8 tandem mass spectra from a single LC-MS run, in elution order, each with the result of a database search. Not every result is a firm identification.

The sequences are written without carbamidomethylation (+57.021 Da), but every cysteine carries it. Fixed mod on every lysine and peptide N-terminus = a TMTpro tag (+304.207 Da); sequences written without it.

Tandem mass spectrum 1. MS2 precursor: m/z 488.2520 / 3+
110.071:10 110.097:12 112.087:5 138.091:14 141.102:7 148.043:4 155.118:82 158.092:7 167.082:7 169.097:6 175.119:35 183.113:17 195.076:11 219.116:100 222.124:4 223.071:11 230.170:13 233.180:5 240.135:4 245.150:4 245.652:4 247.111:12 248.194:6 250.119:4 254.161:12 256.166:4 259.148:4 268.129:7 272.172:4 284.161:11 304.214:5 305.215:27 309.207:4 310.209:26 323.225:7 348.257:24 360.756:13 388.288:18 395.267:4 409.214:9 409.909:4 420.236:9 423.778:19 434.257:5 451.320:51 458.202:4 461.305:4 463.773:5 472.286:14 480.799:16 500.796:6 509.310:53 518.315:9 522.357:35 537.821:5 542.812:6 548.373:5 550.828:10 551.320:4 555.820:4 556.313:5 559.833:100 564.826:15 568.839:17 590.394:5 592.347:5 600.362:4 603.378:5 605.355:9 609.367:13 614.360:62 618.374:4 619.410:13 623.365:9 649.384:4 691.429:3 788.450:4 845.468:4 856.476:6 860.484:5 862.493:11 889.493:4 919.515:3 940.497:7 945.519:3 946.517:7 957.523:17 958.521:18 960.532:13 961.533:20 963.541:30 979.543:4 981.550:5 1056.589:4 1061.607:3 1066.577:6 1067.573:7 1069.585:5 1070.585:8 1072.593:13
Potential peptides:
  ES(ph)GEGPAK: 0.85
Ion assignments:
451.320	y1
522.357	y2
619.410	y3
310.209	y3++
862.493	y6
434.257	b1
788.450	y5-NH3
845.468	y6-NH3
305.215	intact tag

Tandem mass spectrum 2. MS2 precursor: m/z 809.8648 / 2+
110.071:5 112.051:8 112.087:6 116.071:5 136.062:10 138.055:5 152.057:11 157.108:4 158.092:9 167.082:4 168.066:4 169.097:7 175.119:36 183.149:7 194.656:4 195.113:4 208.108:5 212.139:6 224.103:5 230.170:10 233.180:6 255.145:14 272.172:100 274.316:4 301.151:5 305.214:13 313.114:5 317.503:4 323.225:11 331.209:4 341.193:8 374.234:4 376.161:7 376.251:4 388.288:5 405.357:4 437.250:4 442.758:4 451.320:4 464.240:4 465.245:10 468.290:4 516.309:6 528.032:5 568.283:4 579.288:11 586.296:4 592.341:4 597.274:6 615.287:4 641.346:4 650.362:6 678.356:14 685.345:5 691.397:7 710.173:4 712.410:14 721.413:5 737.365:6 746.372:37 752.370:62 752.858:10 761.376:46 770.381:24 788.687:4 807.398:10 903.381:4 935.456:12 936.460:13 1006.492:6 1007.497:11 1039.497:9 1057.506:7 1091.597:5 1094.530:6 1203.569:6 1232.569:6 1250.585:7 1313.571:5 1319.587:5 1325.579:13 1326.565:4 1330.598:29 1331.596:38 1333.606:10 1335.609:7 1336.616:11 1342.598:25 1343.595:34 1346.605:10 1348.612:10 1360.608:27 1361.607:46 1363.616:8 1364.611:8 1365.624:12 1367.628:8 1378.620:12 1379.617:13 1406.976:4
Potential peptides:
  CGGVEQASSS(ph)PR: 0.95
Ion assignments:
175.119	y1
272.172	y2
465.245	b1
579.288	b3
678.356	b4
807.398	b5
935.456	b6
1006.492	b7
157.108	y1-H2O
158.092	y1-NH3
255.145	y2-NH3
341.193	y3-H3PO4
586.296	y6-H3PO4
437.250	a1
650.362	a4
112.087	imm. R-NH3
305.214	intact tag
936.460	b6 isotope

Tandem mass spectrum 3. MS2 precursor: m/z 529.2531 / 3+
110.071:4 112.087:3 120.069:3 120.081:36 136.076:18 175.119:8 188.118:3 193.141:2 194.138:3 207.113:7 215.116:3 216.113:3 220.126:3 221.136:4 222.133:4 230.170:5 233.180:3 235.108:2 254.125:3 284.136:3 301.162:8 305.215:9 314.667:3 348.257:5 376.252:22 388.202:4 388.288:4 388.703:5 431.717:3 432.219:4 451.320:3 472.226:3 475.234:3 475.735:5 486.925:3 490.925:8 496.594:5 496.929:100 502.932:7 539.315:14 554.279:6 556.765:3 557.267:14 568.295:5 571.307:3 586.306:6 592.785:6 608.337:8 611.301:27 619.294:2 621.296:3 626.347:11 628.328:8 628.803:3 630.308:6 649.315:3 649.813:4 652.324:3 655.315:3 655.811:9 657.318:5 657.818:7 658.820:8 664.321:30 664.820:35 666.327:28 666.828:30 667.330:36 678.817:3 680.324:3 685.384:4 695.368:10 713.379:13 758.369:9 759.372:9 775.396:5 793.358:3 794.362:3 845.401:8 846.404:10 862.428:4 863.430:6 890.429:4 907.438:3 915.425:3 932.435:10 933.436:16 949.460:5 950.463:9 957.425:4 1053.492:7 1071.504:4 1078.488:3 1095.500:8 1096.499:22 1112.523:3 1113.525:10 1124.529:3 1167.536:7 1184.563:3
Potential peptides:
  AYSSFGGGRGS(ph)R: 0.99
Ion assignments:
175.119	y1
376.252	b1
539.315	b2
626.347	b3
713.379	b4
301.162	y3-H3PO4
571.307	y6-H3PO4
628.328	y7-H3PO4
314.667	y7-H3PO4++
775.396	y8-H3PO4
388.202	y8-H3PO4++
862.428	y9-H3PO4
431.717	y9-H3PO4++
949.460	y10-H3PO4
475.234	y10-H3PO4++
1112.523	y11-H3PO4
556.765	y11-H3PO4++
608.337	b3-H2O
695.368	b4-H2O
348.257	a1
685.384	a4
496.594	p-H3PO4+++
112.087	imm. R-NH3
120.081	imm. F
136.076	imm. Y
305.215	intact tag

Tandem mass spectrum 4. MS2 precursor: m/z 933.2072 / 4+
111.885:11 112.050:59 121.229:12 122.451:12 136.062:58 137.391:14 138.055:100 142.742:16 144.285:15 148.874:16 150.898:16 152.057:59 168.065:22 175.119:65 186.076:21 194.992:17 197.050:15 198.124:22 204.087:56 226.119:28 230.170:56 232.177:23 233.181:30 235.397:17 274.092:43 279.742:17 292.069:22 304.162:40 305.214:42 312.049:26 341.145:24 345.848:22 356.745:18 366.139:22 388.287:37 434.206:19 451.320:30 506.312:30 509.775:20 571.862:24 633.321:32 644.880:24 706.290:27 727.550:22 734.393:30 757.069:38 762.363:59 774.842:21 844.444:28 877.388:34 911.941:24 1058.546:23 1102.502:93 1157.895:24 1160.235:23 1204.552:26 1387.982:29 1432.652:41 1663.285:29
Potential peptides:
  KS(ph)ADAGSQKDSDDSAATPQDETVEER: 0.60
  KSADAGS(ph)QKDSDDSAATPQDETVEER: 0.15
  KSADAGSQKDS(ph)DDSAATPQDETVEER: 0.15
Same sequence; the site is what is uncertain.
Ion assignments for the first candidate:
175.119	y1
304.162	y2
633.321	y5
762.363	y6
877.388	y7
1102.502	y9
1432.652	y13
1204.552	y19-NH3++
341.145	internal PQD
305.214	intact tag

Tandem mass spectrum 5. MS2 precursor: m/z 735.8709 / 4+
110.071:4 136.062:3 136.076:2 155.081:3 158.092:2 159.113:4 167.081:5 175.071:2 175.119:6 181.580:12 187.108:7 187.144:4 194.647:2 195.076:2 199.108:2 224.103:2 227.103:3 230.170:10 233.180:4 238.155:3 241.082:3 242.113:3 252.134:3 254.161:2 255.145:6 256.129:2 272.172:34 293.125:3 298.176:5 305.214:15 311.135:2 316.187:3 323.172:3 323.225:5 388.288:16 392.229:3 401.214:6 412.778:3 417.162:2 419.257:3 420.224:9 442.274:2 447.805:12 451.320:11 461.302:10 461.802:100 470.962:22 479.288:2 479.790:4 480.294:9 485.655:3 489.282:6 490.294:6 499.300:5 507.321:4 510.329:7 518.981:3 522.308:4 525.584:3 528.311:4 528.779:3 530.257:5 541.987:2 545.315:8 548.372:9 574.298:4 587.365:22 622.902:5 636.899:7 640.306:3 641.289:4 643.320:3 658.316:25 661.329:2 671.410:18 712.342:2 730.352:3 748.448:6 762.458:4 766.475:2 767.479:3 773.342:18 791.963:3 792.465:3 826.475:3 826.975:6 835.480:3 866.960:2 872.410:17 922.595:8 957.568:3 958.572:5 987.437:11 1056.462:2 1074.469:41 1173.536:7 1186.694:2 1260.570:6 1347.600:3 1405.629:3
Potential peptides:
  GGAKPPGVS(ph)PGSSVSDVDQEEPR: 0.99
Ion assignments:
175.119	y1
272.172	y2
401.214	y3
530.257	y4
658.316	y5
773.342	y6
872.410	y7
987.437	y8
1074.469	y9
1173.536	y10
1260.570	y11
1347.600	y12
419.257	b2
490.294	b3
922.595	b4
461.802	b4++
510.329	b5++
587.365	b7++
636.899	b8++
158.092	y1-NH3
254.161	y2-H2O
255.145	y2-NH3
640.306	y5-H2O
641.289	y5-NH3
1056.462	y9-H2O
671.410	b9-H3PO4++
748.448	b11-H3PO4++
791.963	b12-H3PO4++
835.480	b13-H3PO4++
155.081	internal PG
159.113	internal SV-CO
175.071	internal SS
187.108	internal SV
199.108	internal EP-CO
224.103	internal PGS-H2O
227.103	internal EP
242.113	internal PGS
252.134	internal PPG
417.162	internal SDVD
305.214	intact tag
792.465	b12-H3PO4++ isotope

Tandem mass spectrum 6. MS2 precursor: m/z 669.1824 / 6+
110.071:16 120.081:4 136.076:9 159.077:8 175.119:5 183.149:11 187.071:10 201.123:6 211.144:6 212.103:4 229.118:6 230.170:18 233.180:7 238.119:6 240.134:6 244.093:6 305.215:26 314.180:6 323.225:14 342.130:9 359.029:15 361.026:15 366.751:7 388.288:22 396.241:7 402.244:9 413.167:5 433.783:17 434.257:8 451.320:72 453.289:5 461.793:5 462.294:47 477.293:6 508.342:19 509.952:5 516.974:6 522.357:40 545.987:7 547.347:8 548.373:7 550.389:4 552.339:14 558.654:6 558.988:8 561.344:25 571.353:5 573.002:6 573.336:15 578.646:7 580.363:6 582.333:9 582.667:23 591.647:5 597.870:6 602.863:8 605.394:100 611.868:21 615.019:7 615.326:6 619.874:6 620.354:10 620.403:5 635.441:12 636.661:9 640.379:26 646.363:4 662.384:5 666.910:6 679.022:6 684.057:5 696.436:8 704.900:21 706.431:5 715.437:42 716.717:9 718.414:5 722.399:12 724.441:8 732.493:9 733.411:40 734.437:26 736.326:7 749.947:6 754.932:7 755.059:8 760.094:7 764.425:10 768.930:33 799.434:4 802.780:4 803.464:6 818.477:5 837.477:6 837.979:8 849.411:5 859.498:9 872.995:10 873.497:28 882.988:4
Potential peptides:
  EKGPTTGEGALDLSDVHS(ph)PPKS(ph)PEGK: 0.90
  EKGPTTGEGALDLS(ph)DVHSPPKS(ph)PEGK: 0.10
Same sequence; the site is what is uncertain.
Ion assignments for the first candidate:
451.320	y1
508.342	y2
734.437	y4
764.425	y8++
509.952	y8+++
434.257	b1
433.783	b2++
462.294	b3++
561.344	b5++
611.868	b6++
640.379	b7++
704.900	b8++
733.411	b9++
768.930	b10++
882.988	b12++
620.354	y3-NH3
803.464	y5-H3PO4
666.910	y7-H3PO4++
715.437	y8-H3PO4++
453.289	b3-H2O++
552.339	b5-H2O++
602.863	b6-H2O++
244.093	internal GEG
110.071	imm. H
305.215	intact tag

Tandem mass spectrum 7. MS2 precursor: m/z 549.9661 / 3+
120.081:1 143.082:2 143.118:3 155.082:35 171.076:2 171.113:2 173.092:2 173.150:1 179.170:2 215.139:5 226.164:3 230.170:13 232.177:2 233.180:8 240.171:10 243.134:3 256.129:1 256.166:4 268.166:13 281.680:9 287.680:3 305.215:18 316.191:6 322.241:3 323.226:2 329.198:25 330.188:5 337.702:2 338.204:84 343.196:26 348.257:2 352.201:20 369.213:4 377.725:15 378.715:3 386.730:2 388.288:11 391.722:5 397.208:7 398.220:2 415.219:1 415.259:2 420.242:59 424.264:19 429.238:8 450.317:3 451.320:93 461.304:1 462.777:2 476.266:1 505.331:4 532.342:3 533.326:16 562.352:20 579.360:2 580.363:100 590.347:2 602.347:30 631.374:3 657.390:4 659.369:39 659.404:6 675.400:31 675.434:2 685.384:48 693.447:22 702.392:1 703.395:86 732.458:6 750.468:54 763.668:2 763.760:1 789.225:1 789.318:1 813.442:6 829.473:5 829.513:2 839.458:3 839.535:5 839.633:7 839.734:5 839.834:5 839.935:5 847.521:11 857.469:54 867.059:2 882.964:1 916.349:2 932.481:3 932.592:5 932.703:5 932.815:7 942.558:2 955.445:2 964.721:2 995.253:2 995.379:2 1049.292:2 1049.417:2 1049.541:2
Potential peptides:
  DLS(ph)TPGLEK: 0.75
  DLST(ph)PGLEK: 0.20
Same sequence; the site is what is uncertain.
Ion assignments for the first candidate:
451.320	y1
226.164	y1++
580.363	y2
693.447	y3
750.468	y4
847.521	y5
424.264	y5++
420.242	b1
533.326	b2
955.445	b6
562.352	y2-H2O
281.680	y2-H2O++
675.434	y3-H2O
732.458	y4-H2O
829.513	y5-H2O
415.259	y5-H2O++
602.347	b3-H3PO4
703.395	b4-H3PO4
857.469	b6-H3PO4
505.331	a2
143.118	internal GL-CO
155.082	internal PG
171.113	internal GL
215.139	internal LE-CO
243.134	internal LE
256.129	internal TPG
268.166	internal PGL
369.213	internal TPGL
397.208	internal PGLE
305.215	intact tag

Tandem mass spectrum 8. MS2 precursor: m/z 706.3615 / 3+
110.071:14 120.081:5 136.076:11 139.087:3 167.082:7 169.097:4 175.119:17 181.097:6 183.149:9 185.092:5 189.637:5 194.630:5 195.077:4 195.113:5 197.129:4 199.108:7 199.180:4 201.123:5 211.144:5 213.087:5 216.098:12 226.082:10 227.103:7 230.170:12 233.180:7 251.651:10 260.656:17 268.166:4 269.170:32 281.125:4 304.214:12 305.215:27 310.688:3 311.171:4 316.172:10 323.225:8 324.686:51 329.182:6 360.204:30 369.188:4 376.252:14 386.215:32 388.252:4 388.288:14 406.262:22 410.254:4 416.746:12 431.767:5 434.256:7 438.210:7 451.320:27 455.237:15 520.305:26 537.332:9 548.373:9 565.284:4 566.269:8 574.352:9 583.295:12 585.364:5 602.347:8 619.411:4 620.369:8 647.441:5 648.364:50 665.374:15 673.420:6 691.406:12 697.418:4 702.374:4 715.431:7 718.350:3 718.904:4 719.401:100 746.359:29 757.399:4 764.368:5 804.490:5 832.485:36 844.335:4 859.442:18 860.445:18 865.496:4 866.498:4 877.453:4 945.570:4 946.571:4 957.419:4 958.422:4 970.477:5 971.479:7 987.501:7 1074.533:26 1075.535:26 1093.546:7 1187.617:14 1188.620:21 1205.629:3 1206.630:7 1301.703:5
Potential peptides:
  TNQAILSQLYQS(ph)PNR: 0.99
Ion assignments:
175.119	y1
386.215	y3
844.335	y6
957.419	y7
406.262	b1
520.305	b2
648.364	b3
719.401	b4
832.485	b5
945.570	b6
369.188	y3-NH3
455.237	y4-H3PO4
583.295	y5-H3PO4
746.359	y6-H3PO4
859.442	y7-H3PO4
987.501	y8-H3PO4
1074.533	y9-H3PO4
1187.617	y10-H3PO4
702.374	b4-NH3
620.369	a3
691.406	a4
804.490	a5
311.171	internal LSQ-H2O
329.182	internal LSQ
136.076	imm. Y
305.215	intact tag
860.445	y7-H3PO4 isotope
946.571	b6 isotope
958.422	y7 isotope
1075.535	y9-H3PO4 isotope

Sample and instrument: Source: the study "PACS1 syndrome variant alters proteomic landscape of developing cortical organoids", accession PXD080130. The sample originates from Homo sapiens. Sample conditions: material: cortical organoids. Digestion enzyme: trypsin. Spectra from Orbitrap Fusion Lumos, fragmentation method HCD.